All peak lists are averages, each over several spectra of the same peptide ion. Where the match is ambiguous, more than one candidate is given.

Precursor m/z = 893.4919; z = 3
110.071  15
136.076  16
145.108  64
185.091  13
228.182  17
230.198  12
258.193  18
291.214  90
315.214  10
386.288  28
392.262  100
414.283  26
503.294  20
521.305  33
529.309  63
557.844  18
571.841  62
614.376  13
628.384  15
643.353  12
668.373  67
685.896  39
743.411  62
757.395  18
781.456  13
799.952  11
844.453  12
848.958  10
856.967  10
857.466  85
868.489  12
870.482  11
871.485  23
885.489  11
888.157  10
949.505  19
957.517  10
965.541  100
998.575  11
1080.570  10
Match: (+144.10)-LGVDNNLK(+144.10)IDDLDPSIFETK(+144.10) - 0.99
Elemental formula: C111[13C]9H196N27[15N]3O38 | Explained intensity: 87%
Peak annotations:
  291.21 y1
  392.26 y2
  521.31 y3
  668.37 y4
  781.46 y5
  868.49 y6
  965.54 y7
  1080.57 y8
  258.19 b1
  315.21 b2
  414.28 b3
  529.31 b4
  643.35 b5
  757.40 b6
  870.48 b7
  571.84 b8++
  628.38 b9++
  685.90 b10++
  743.41 b11++
  799.95 b12++
  857.47 b13++
  949.51 b15++
  503.29 y3-H2O
  848.96 b13-NH3++
  230.20 a1
  386.29 a3
  185.09 int PS
  614.38 int NNLK(+144.10)
  145.11 intact tag

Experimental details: The sample material stems from Plasmodium falciparum. Fragmented by HCD.